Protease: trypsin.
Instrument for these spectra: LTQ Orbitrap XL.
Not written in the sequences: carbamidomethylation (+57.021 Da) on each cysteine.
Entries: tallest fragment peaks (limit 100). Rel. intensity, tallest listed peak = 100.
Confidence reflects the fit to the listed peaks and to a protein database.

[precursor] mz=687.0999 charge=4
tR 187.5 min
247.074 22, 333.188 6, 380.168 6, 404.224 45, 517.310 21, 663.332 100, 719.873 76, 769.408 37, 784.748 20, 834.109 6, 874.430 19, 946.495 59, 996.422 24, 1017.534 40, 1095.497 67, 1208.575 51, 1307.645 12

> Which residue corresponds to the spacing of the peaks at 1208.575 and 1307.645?
Taking the difference yields 99.070, in agreement with valine (V), residue mass 99.068.

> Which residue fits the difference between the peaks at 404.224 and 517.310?
The separation is 113.086, consistent with leucine or isoleucine (L/I) at residue mass 113.084.

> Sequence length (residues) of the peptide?
27 residues.

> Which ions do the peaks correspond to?
y3 +SAR 333.188
y4 +A 404.224
y5 +L 517.310
y10 946.495
y11 +A 1017.534
y15 2+ 663.332
y16 2+ +I 719.873
y17 2+ +V 769.408
y24 3+ 784.748
b2 +MD 247.074
b8 996.422
b9 +V 1095.497
b10 +I 1208.575
b11 +V 1307.645

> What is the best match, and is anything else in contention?
MDFPSRFDVIVIGGGHAGTEAALASAR
Chance of being right: 0.90
Runners-up: none in contention